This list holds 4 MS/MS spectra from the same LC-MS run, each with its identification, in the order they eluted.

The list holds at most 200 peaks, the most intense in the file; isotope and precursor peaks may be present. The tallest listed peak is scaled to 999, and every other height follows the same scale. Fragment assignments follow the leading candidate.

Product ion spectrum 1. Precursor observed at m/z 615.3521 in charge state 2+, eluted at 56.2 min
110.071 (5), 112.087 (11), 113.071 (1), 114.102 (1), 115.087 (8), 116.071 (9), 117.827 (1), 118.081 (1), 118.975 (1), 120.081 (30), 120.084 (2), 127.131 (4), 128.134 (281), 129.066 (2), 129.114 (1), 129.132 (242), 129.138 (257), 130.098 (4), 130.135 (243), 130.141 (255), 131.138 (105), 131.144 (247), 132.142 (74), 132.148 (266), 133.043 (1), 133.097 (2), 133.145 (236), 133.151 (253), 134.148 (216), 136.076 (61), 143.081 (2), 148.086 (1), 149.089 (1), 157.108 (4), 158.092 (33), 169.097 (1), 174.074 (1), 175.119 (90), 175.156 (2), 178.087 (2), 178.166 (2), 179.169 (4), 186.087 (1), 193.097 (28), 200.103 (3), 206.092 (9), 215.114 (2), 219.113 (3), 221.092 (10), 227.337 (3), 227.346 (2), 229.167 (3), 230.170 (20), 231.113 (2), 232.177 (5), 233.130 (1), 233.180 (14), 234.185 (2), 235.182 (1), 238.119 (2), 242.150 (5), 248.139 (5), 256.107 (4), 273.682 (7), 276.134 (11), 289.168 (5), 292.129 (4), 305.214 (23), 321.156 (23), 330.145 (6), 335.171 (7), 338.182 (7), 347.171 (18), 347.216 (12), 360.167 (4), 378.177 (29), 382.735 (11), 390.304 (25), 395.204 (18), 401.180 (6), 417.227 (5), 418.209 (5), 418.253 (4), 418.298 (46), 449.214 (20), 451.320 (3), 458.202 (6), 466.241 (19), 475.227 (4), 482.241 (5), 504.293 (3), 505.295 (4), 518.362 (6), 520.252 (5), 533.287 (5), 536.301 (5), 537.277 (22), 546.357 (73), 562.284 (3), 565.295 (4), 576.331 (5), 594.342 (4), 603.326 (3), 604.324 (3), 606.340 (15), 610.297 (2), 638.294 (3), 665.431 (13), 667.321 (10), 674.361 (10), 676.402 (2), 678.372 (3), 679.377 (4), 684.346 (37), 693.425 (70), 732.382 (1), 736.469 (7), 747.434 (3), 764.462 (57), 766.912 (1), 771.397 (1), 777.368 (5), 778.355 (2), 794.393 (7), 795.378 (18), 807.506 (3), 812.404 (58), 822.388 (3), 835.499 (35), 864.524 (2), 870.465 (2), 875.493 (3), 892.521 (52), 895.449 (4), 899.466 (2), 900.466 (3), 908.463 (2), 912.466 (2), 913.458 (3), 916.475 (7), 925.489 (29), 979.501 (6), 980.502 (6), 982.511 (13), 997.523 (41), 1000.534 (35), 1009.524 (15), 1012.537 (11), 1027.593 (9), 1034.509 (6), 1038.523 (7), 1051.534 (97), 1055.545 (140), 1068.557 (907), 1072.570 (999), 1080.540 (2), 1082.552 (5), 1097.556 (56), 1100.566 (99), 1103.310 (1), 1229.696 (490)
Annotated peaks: y1 +R = 175.119, y2 +Y = 338.182, y3 +G = 395.204, y4 +A = 466.241, y5 +A = 537.277, y6 +F = 684.346, y7 +Q = 812.404, b1 +(+304.21)-L = 418.298, b2 +Q = 546.357, b3 +F = 693.425, b4 +A = 764.462, b5 +A = 835.499, b6 +G = 892.521, y1-H2O = 157.108, y1-NH3 = 158.092, y2-NH3 = 321.156, y3-NH3 = 378.177, y4-NH3 = 449.214, y5-NH3 = 520.252, y6-NH3 = 667.321, y7-NH3 = 795.378, b3-NH3 = 676.402, b4-NH3 = 747.434, b6-NH3 = 875.493, a1 = 390.304, a2 = 518.362, a3 = 665.431, a4 = 736.469, a5 = 807.506, a6 = 864.524, precursor-H2O(2+) = 606.340, precursor = 1229.696, int AAG = 200.103, int AGY = 292.129, int QFA = 347.171, int QFAA = 418.209, immonium R-NH3 = 112.087, immonium F = 120.081, immonium R = 129.114, immonium Y = 136.076, intact tag = 305.214, tag reporter = 127.131, tag reporter = 128.134, tag reporter = 129.132, tag reporter = 129.138, tag reporter = 130.135, tag reporter = 130.141, tag reporter = 131.138, tag reporter = 131.144, tag reporter = 132.142, tag reporter = 132.148, tag reporter = 133.145, tag reporter = 133.151, tag reporter = 134.148
Best candidate: (+304.21)-LQFAAGYR [0.99]
Mods: a TMTpro tag on the N-terminus
Chemical formula: C51[13C]7H89N13[15N]2O14
Taxon: Rattus norvegicus
Order not fixed by the main ion series: none

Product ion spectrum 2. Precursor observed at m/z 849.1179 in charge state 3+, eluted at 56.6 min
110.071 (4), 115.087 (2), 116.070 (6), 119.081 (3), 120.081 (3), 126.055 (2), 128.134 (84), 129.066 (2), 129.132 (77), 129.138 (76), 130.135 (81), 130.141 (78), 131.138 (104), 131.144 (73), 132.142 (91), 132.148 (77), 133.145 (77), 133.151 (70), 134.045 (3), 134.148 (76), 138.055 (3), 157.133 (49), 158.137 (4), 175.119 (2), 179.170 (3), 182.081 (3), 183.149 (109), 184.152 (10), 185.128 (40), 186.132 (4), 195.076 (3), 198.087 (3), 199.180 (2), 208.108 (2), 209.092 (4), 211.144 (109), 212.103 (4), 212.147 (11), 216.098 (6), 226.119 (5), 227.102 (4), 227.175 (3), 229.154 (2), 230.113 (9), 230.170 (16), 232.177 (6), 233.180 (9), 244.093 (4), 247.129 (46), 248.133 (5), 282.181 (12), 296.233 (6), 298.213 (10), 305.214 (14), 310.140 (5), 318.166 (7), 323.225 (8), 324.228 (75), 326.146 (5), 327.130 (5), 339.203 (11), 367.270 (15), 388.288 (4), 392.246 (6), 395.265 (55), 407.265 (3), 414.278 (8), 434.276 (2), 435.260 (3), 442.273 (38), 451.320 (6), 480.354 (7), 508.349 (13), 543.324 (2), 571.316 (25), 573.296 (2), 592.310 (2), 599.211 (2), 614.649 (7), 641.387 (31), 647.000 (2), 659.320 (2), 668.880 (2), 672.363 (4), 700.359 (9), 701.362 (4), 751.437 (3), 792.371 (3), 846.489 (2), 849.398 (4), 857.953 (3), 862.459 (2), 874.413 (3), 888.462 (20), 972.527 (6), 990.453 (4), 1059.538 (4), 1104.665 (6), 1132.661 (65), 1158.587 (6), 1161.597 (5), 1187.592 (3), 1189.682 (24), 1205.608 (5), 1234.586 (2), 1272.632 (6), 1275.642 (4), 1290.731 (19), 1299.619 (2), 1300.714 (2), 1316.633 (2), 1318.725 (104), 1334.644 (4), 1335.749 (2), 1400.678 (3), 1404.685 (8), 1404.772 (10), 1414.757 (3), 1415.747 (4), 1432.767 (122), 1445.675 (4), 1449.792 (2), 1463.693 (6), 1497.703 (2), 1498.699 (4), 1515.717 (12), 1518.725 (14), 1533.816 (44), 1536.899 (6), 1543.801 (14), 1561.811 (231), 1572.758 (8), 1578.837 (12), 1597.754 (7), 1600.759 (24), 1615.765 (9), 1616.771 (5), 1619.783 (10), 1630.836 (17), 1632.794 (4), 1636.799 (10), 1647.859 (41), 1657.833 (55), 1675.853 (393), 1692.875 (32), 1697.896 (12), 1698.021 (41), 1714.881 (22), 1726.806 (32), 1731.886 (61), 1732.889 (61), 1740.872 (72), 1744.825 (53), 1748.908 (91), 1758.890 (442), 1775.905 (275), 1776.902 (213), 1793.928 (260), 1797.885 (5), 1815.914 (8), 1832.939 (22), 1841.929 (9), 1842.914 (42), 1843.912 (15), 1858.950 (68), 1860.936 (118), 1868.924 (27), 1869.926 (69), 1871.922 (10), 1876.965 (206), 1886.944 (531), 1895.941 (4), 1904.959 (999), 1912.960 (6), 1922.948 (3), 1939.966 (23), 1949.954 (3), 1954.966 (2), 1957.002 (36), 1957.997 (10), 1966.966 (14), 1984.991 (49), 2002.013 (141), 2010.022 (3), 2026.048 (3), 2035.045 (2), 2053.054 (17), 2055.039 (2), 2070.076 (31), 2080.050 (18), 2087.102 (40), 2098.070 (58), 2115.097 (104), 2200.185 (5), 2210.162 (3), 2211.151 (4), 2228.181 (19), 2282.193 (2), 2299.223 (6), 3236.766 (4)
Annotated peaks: y2 +LD = 247.129, y3 +A = 318.166, y6 +PLL = 641.387, b1 +(+304.21)-H = 442.273, b2 +E = 571.316, b3 +E = 700.359, b4 +K(+304.21) = 1132.661, b5 +G = 1189.682, b6 +E = 1318.725, b7 +N = 1432.767, b8 +E = 1561.811, b9 +N = 1675.853, b11 +TQ = 1904.959, b12 +P = 2002.013, b13 +L = 2115.097, b14 +L = 2228.181, b15 +A = 2299.223, y7-H2O = 751.437, b6-H2O = 1300.714, b7-H2O = 1414.757, b7-NH3 = 1415.747, b8-H2O = 1543.801, b9-H2O = 1657.833, b10-H2O = 1758.890, b11-H2O = 1886.944, b12-NH3 = 1984.991, b13-NH3 = 2098.070, b14-H2O = 2210.162, b15-NH3 = 2282.193, a1 = 414.278, a2 = 543.324, a3 = 672.363, a4 = 1104.665, a6 = 1290.731, a7 = 1404.772, a8 = 1533.816, a9 = 1647.859, a11 = 1876.965, a13 = 2087.102, a14 = 2200.185, int LA-CO = 157.133, int PL-CO = 183.149, int LA = 185.128, int NT-H2O = 198.087, int LL-CO = 199.180, int PL = 211.144, int TQ-H2O = 212.103, int NT = 216.098, int QP = 226.119, int LL = 227.175, int TQ = 230.113, int EN = 244.093, int LLA = 298.213, int PLL = 324.228, int QPL = 339.203, int PLLA = 395.265, int PLLAL = 508.349, immonium H = 110.071, intact tag = 305.214, tag reporter = 128.134, tag reporter = 129.132, tag reporter = 129.138, tag reporter = 130.135, tag reporter = 130.141, tag reporter = 131.138, tag reporter = 131.144, tag reporter = 132.142, tag reporter = 132.148, tag reporter = 133.145, tag reporter = 133.151, tag reporter = 134.148, int LA-CO 13C = 158.137, int PL-CO 13C = 184.152, int LA 13C = 186.132, int PL 13C = 212.147, y2 13C = 248.133, b3 13C = 701.362, b14-H2O 13C = 2211.151
Best candidate: (+304.21)-HEEK(+304.21)GENENTQPLLALD [0.99]
Mods: a TMTpro tag on the N-terminus and a TMTpro tag on K4
Chemical formula: C97[13C]14H179N25[15N]4O38
Taxon: Rattus norvegicus
Order not fixed by the main ion series: T10-Q11, L16-D17

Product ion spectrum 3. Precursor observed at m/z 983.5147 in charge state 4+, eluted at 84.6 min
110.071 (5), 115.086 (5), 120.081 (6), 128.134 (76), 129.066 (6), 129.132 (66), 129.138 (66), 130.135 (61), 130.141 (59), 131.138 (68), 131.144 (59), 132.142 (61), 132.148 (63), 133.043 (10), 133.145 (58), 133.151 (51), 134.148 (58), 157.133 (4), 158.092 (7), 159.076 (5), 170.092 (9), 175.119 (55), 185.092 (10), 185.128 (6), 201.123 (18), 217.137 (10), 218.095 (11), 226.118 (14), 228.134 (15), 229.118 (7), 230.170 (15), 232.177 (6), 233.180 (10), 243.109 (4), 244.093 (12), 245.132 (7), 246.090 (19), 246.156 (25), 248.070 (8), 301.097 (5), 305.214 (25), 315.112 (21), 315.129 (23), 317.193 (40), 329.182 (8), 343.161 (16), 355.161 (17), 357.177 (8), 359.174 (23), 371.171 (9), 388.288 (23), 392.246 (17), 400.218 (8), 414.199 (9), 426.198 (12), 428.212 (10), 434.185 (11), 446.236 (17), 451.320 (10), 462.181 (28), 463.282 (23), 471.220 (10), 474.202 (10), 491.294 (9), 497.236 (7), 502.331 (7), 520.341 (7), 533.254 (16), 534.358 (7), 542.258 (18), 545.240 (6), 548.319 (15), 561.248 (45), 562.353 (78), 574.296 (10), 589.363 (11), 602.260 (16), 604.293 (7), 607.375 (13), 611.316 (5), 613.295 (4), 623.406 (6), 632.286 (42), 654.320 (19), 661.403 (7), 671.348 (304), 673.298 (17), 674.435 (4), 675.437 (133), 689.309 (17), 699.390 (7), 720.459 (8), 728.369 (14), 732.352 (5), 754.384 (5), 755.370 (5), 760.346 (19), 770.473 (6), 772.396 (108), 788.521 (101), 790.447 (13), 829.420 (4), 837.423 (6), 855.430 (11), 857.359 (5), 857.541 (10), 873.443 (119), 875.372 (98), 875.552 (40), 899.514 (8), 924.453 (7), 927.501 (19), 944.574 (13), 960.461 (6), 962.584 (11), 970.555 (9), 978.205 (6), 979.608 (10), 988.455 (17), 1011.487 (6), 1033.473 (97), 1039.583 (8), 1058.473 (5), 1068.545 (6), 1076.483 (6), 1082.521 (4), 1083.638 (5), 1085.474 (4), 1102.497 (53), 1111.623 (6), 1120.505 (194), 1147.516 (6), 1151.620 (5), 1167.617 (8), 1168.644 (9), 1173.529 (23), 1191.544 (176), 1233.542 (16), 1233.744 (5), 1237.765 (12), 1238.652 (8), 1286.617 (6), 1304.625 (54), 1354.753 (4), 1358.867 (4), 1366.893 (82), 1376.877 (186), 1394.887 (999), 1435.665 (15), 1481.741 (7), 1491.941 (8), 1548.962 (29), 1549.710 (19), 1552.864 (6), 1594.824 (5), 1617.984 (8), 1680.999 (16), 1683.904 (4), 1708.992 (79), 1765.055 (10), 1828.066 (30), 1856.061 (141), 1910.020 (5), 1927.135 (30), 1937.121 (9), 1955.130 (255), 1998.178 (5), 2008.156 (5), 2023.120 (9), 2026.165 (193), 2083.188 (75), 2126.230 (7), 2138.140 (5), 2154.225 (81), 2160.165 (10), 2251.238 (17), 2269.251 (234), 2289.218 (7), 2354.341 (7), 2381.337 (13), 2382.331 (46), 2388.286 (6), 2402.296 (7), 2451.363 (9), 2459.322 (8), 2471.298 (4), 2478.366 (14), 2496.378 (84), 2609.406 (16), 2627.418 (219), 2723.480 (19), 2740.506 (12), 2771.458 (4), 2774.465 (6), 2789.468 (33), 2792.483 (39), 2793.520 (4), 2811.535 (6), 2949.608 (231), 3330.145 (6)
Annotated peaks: y1 +R = 175.119, y2 +A = 246.156, y3 +A = 317.193, y4 +E = 446.236, y5 +Q = 574.296, y6 +P = 671.348, y7 +T = 772.396, y8 +T = 873.443, y9 +C(+57.02) = 1033.473, y10 +S = 1120.505, y11 +A = 1191.544, y12 +L = 1304.625, y13 +M = 1435.665, y14 +N = 1549.710, b1 +(+304.21)-S = 392.246, b2 +A = 463.282, b3 +V = 562.353, b4 +L = 675.437, b5 +I = 788.521, b6 +S = 875.552, b7 +S = 962.584, b8 +K(+304.21) = 1394.887, b9 +P = 1491.941, b10 +G = 1548.962, b11 +C(+57.02) = 1708.992, b12 +F = 1856.061, b13 +V = 1955.130, b14 +A = 2026.165, b15 +G = 2083.188, b16 +A = 2154.225, b17 +D = 2269.251, b18 +I = 2382.331, b19 +N = 2496.378, b20 +M = 2627.418, b21 +L = 2740.506, b22 +A = 2811.535, y1-NH3 = 158.092, y6-NH3 = 654.320, y7-H2O = 754.384, y7-NH3 = 755.370, y8-H2O = 855.430, y10-H2O = 1102.497, y11-H2O = 1173.529, y12-H2O = 1286.617, b6-H2O = 857.541, b7-H2O = 944.574, b8-H2O = 1376.877, b13-H2O = 1937.121, b14-H2O = 2008.156, b17-H2O = 2251.238, b19-H2O = 2478.366, b20-H2O = 2609.406, b21-NH3 = 2723.480, a3 = 534.358, a8 = 1366.893, a11 = 1680.999, a12 = 1828.066, a13 = 1927.135, a14 = 1998.178, a16 = 2126.230, a18 = 2354.341, int AG = 129.066, int LA-CO = 157.133, int AS = 159.076, int LA = 185.128, int IS = 201.123, int ML-CO = 217.137, int NM-CO = 218.095, int PQ = 226.118, int IN = 228.134, int DI = 229.118, int GAD = 244.093, int ML = 245.132, int NM = 246.090, int SC(+57.02) = 248.070, int PGC(+57.02) = 315.112, int AGAD = 315.129, int DIN = 343.161, int PQE = 355.161, int GADI = 357.177, int INM = 359.174, int ADIN = 414.199, int PQEA = 426.198, int TTPQ = 428.212, int PGC(+57.02)F = 462.181, int DINM = 474.202, int PQEAA = 497.236, int SK(+304.21)-H2O = 502.331, int SK(+304.21) = 520.341, int PGC(+57.02)FV = 561.248, int SSK(+304.21)-H2O = 589.363, int SSK(+304.21) = 607.375, int PGC(+57.02)FVA = 632.286, int ISSK(+304.21) = 720.459, immonium F = 120.081, immonium C(cam) = 133.043, intact tag = 305.214, tag reporter = 128.134, tag reporter = 129.132, tag reporter = 129.138, tag reporter = 130.135, tag reporter = 130.141, tag reporter = 131.138, tag reporter = 131.144, tag reporter = 132.142, tag reporter = 132.148, tag reporter = 133.145, tag reporter = 133.151, tag reporter = 134.148
Best candidate: (+304.21)-SAVLISSK(+304.21)PGC(+57.02)FVAGADINMLASC(+57.02)TTPQEAAR [0.99]
Mods: a TMTpro tag on the N-terminus, a TMTpro tag on K8, carbamidomethylation on C11 and carbamidomethylation on C24
Chemical formula: C156[13C]14H282N42[15N]4O53S3
Order not fixed by the main ion series: none

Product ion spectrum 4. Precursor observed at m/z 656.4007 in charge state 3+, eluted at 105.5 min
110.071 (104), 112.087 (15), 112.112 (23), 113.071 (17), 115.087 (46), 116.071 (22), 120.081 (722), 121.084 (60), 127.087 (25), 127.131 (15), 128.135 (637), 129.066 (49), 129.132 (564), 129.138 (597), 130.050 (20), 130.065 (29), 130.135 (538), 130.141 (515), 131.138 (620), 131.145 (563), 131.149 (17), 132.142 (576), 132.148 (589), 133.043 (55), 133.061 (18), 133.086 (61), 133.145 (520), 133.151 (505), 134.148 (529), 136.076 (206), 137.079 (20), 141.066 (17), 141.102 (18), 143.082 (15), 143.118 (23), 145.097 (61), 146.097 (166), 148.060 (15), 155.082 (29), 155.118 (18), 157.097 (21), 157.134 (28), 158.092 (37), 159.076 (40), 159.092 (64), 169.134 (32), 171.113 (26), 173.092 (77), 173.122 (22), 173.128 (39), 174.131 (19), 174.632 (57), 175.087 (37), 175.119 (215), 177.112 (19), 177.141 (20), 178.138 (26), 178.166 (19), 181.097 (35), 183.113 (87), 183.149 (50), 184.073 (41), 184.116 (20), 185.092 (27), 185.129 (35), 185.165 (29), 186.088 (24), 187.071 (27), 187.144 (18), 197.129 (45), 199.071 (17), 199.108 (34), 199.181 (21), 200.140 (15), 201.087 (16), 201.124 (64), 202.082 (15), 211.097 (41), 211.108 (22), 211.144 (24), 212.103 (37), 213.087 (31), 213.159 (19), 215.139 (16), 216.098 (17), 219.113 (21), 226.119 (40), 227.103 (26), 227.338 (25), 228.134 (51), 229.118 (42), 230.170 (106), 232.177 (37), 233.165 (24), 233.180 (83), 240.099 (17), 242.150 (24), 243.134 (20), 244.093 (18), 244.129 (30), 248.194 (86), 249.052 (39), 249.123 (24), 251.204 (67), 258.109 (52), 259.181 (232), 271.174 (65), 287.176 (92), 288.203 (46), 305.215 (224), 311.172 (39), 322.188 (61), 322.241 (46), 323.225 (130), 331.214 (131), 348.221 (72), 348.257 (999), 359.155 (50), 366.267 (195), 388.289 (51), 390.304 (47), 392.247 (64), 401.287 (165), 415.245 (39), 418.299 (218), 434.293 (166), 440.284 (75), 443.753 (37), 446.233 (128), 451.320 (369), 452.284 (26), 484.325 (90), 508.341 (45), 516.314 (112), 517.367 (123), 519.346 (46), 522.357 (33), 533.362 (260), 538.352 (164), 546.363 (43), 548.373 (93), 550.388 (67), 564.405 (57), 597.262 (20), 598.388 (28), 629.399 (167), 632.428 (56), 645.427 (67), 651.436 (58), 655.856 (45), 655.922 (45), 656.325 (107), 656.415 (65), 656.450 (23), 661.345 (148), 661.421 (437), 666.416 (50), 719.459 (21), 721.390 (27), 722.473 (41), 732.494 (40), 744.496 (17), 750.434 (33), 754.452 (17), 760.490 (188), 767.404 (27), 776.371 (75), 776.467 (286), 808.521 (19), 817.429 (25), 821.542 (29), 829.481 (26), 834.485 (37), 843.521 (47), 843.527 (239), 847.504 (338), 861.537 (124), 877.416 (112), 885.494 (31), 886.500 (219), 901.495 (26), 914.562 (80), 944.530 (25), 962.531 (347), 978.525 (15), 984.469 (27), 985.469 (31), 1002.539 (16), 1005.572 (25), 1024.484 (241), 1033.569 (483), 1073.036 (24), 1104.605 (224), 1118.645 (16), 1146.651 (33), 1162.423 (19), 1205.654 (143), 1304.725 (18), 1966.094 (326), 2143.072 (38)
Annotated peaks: y1 +K(+304.21) = 451.320, y2 +S = 538.352, y3 +L = 651.436, y4 +A = 722.473, y5 +V = 821.542, b1 +(+304.21)-L = 418.299, b2 +T = 519.346, b3 +F = 666.416, b4 +Y = 829.481, b5 +G = 886.500, b6 +F = 1033.569, b7 +L = 1146.651, y1-NH3 = 434.293, a1 = 390.304, a6 = 1005.572, immonium F = 120.081, immonium Y = 136.076, intact tag = 305.215, tag reporter = 127.131, tag reporter = 128.135, tag reporter = 129.132, tag reporter = 129.138, tag reporter = 130.135, tag reporter = 130.141, tag reporter = 131.138, tag reporter = 131.145, tag reporter = 131.149, tag reporter = 132.142, tag reporter = 132.148, tag reporter = 133.145, tag reporter = 133.151, tag reporter = 134.148, immonium F 13C = 121.084, immonium Y 13C = 137.079
Best candidate: (+304.21)-LTFYGFLVALSK(+304.21) [0.99]
Mods: a TMTpro tag on the N-terminus and a TMTpro tag on K12
Chemical formula: C84[13C]14H153N15[15N]4O22
Taxon: Rattus norvegicus
Order not fixed by the main ion series: none

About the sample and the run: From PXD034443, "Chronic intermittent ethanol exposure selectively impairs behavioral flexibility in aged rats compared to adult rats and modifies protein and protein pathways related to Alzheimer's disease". Taxonomy: Rattus norvegicus. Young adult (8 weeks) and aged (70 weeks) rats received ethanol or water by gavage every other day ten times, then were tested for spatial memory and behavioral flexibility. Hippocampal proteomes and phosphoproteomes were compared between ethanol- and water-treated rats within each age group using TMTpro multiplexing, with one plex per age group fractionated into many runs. Recorded for this sample: material: hippocampus; time: aged (70 weeks old at start); tmt mix: ethanol gavage and water gavage rats; fraction: 14. Digestion of the proteins employed trypsin. MS instrument: Q Exactive HF.